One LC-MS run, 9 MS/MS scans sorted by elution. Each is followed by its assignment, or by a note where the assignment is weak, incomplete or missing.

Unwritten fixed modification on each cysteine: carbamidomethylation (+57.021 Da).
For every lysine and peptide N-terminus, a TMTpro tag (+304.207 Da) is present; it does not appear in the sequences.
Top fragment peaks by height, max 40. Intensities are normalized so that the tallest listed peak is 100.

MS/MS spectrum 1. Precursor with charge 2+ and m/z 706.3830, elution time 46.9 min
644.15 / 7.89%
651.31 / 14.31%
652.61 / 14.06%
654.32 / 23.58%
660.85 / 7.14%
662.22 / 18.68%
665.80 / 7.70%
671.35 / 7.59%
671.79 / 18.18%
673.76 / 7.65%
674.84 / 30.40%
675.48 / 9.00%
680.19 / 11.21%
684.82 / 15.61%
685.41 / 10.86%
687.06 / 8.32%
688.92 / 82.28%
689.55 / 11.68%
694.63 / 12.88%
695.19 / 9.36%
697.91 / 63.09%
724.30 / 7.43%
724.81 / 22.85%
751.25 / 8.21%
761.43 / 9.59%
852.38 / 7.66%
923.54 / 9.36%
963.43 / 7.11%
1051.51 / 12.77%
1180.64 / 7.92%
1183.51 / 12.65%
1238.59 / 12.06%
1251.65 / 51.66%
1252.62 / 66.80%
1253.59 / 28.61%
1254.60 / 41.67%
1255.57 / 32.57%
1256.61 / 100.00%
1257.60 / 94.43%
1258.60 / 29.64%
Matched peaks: 651.31 -> y6, 662.22 -> b5, 761.43 -> b6
Best hit: GGAATVGGSQFR - doubtful

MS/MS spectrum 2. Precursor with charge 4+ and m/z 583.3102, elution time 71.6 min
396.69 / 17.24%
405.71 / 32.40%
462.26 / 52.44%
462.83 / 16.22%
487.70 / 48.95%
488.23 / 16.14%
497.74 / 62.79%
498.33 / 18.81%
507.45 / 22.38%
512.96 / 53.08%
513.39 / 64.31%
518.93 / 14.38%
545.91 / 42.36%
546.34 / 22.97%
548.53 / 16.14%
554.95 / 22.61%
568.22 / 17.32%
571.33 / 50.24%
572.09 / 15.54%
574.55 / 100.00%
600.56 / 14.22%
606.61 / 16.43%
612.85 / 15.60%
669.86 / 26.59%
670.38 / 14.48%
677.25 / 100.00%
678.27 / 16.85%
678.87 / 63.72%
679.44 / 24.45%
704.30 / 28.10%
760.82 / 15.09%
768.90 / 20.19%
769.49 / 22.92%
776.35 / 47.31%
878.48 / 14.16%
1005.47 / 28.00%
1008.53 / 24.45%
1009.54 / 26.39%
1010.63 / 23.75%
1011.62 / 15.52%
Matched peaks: 405.71 -> b5++, 462.26 -> b6++, 487.70 -> y8++, 497.74 -> b7++, 513.39 -> b2, 571.33 -> b8++, 574.55 -> y15+++, 612.85 -> b9-H2O++, 669.86 -> b10-H2O++, 677.25 -> y5, 678.27 -> y5 M+1, 678.87 -> b10++, 704.30 -> y12++, 760.82 -> y13++, 768.90 -> b12-H2O++, 776.35 -> y6
Best hit: HAPSLLAFTNPTVN[Deamidated]SYHR - leaning

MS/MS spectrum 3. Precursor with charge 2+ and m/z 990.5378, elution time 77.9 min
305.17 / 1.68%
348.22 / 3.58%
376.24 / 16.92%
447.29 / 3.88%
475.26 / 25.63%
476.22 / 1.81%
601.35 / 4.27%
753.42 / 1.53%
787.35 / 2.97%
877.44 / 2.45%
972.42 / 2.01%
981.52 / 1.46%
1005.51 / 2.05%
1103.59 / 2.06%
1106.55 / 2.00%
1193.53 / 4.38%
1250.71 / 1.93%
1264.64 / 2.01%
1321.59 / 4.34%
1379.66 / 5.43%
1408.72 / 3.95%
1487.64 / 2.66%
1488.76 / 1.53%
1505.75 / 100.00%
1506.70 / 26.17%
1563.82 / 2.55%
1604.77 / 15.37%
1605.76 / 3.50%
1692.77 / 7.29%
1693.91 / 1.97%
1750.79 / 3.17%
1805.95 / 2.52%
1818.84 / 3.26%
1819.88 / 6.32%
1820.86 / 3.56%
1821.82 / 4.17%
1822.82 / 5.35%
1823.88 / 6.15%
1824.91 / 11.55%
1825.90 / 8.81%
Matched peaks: 348.22 -> a1, 376.24 -> b1, 447.29 -> a2, 475.26 -> b2, 476.22 -> b2 M+1, 601.35 -> y5, 787.35 -> b6, 877.44 -> y7, 1005.51 -> y9, 1103.59 -> b10, 1106.55 -> y10, 1193.53 -> y11, 1250.71 -> b11, 1264.64 -> y12, 1321.59 -> y13, 1379.66 -> b12, 1408.72 -> y14, 1487.64 -> y15-H2O, 1505.75 -> y15, 1506.70 -> y15 M+1, 1563.82 -> b14, 1604.77 -> y16, 1605.76 -> y16 M+1, 1692.77 -> b15, 1693.91 -> b15 M+1, 1805.95 -> b16
Best hit: AVPSGASTGAFEAIELR - confident
Modified residues: only the fixed ones; Bond coverage: 14 of 16; Protein's organism: Streptomyces formicae

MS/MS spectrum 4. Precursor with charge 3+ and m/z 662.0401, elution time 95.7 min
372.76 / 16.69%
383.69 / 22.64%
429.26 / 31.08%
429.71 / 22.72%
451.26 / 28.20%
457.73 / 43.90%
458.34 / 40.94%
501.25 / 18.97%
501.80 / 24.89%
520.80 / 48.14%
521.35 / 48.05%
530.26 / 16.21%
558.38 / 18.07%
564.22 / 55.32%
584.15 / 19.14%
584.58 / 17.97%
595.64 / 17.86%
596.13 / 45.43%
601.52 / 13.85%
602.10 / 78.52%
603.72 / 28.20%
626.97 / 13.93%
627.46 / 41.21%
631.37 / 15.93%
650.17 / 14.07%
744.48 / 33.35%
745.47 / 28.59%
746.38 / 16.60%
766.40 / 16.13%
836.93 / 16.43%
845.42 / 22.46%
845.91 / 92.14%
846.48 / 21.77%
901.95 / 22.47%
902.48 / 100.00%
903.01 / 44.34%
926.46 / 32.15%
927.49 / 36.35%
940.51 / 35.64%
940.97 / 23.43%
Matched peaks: 501.25 -> b2-NH3 or b7++, 520.80 -> b8-H2O++, 530.26 -> b8++, 631.37 -> b3, 744.48 -> b4, 845.91 -> b15++, 902.48 -> b16++, 926.46 -> y9
Best hit: NVIIIGSGPAGYTAALY - tentative

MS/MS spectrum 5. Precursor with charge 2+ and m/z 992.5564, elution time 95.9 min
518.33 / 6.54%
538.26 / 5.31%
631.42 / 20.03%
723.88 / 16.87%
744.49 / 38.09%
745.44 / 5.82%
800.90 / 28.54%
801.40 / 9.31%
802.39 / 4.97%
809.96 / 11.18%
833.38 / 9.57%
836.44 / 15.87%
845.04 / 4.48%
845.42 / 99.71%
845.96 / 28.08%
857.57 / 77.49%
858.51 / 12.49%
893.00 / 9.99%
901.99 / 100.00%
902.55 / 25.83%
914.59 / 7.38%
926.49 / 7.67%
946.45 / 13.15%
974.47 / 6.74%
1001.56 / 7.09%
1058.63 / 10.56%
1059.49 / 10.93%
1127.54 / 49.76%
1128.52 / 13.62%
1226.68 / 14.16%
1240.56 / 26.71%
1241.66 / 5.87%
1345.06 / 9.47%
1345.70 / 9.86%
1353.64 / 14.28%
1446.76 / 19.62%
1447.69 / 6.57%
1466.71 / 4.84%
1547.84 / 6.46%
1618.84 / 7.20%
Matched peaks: 518.33 -> b2, 538.26 -> y5, 631.42 -> b3, 744.49 -> b4, 745.44 -> b4 M+1, 857.57 -> b5, 858.51 -> b5 M+1, 914.59 -> b6, 926.49 -> y9, 1001.56 -> b7, 1058.63 -> b8, 1127.54 -> y12, 1128.52 -> y12 M+1, 1226.68 -> b10, 1240.56 -> y13, 1241.66 -> y13 M+1, 1353.64 -> y14, 1446.76 -> b12, 1447.69 -> b12 M+1, 1466.71 -> y15, 1618.84 -> b14
Best hit: NVIIIGSGPAGYTAALY - confident
Modified residues: only the fixed ones; Bond coverage: 10 of 16

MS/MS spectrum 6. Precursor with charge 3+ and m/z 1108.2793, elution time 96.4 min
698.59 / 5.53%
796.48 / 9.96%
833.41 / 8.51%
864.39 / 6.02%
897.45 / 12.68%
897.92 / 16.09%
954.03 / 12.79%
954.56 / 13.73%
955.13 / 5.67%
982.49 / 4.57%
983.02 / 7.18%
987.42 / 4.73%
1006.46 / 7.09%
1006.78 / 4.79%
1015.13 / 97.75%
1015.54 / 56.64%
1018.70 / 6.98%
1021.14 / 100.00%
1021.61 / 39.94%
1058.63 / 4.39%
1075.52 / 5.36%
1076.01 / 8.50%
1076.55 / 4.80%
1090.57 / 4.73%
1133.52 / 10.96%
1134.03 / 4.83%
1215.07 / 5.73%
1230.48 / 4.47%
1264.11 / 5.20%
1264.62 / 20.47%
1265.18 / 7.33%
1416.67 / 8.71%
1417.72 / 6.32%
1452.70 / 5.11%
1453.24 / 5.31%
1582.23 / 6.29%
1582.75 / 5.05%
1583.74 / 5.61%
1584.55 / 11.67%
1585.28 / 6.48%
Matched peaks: 698.59 -> b7++, 796.48 -> y4, 833.41 -> b10++, 864.39 -> b5, 897.92 -> b11++, 954.03 -> b12++, 982.49 -> b13++, 1015.13 -> b20-H2O+++, 1021.14 -> b20+++, 1058.63 -> y6, 1076.01 -> b15++, 1133.52 -> b16++, 1230.48 -> y17++, 1264.62 -> b18++, 1416.67 -> y10, 1417.72 -> y10 M+1
Best hit: DSEIDKVVGLEIGADDYVTKPF - confident
Modified residues: only the fixed ones; Bond coverage: 10 of 21

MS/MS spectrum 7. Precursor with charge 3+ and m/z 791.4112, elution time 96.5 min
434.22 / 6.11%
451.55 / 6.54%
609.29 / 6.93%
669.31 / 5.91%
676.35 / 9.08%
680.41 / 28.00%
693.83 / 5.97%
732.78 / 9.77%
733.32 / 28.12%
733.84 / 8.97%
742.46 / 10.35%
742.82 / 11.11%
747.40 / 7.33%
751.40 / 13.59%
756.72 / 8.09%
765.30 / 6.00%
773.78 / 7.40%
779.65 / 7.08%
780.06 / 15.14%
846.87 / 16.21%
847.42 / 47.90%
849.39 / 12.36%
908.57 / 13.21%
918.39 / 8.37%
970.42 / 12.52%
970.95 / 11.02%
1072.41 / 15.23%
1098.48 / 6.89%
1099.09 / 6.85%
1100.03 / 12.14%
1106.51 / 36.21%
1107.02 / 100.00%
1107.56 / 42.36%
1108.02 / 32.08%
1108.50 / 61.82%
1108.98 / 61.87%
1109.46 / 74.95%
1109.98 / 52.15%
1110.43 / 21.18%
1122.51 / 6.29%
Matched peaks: 434.22 -> b1, 451.55 -> y1, 609.29 -> y3, 669.31 -> y10++, 676.35 -> b3, 680.41 -> y4, 733.32 -> b11++, 747.40 -> b4, 846.87 -> b13++, 849.39 -> y14++, 908.57 -> y6, 918.39 -> b15++, 970.42 -> y16++
Best hit: ELEAFAAFGSDLDAASK with a sodium ion in place of a proton (+21.982 Da) (unlocalised) - tentative

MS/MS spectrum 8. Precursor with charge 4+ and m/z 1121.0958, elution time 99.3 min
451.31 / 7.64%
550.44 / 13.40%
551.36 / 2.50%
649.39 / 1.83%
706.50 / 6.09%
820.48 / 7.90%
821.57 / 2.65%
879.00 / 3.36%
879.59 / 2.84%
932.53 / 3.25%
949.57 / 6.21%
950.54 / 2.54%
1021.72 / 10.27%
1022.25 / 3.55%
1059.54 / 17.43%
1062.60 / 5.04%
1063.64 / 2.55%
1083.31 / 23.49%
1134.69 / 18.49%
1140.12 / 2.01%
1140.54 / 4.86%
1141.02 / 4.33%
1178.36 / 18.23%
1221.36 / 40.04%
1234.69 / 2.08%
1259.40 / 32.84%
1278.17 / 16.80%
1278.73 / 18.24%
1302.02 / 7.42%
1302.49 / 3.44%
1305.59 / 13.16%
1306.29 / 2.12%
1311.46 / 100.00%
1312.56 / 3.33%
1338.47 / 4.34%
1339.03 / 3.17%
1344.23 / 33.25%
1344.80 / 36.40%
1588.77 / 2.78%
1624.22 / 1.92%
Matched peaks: 451.31 -> y1, 550.44 -> y2, 551.36 -> y2 M+1, 649.39 -> y3, 706.50 -> y4, 820.48 -> y5, 879.00 -> b11++, 932.53 -> y6-NH3, 949.57 -> y6, 950.54 -> y6 M+1, 1021.72 -> b24+++, 1059.54 -> b25+++, 1062.60 -> y7, 1063.64 -> y7 M+1, 1083.31 -> b26+++, 1178.36 -> b29+++, 1221.36 -> b30+++, 1234.69 -> y9, 1259.40 -> b31+++, 1278.17 -> b32+++, 1311.46 -> b33+++, 1344.23 -> b34+++, 1588.77 -> b25++
Best hit: YGKPAGSQPFDFVFHGGSGSTAEEIATALENGVVK selected as M+1 - fairly confident
Modified residues: only the fixed ones; Bond coverage: 11 of 34; Protein's organism: Streptomyces formicae

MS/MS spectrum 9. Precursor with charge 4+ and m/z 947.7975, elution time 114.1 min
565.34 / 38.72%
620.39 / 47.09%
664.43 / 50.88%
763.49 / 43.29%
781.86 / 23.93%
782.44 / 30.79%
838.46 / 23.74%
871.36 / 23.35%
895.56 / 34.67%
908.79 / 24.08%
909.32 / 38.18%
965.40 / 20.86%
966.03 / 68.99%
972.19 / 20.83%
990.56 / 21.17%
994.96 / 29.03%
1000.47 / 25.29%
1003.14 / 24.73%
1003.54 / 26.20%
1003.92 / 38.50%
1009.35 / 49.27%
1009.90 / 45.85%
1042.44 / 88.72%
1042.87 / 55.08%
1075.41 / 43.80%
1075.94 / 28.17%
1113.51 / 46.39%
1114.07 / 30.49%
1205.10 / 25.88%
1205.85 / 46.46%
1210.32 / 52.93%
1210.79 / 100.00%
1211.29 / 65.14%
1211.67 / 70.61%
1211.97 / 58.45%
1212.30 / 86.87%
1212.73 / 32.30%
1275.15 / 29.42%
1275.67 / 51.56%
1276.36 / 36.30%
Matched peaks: 565.34 -> y2, 620.39 -> b6++, 664.43 -> y3, 763.49 -> y4, 781.86 -> b9++, 838.46 -> b10++, 965.40 -> y15++, 994.96 -> b13++ or y22+++, 1000.47 -> y16++, 1042.87 -> y24+++, 1114.07 -> y18++, 1275.67 -> y21++
Best hit: VMQSGKPLLIIAEDVEGEALSTLVVNK with a sodium ion in place of a proton (+21.982 Da); the site is not settled - tentative

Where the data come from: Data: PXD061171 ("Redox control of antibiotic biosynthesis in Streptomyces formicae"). The sample under study is from Streptomyces formicae. Protein digestion was performed with trypsin. Acquired on Orbitrap Eclipse with CID. Fragment tolerance: 0.5 m/z.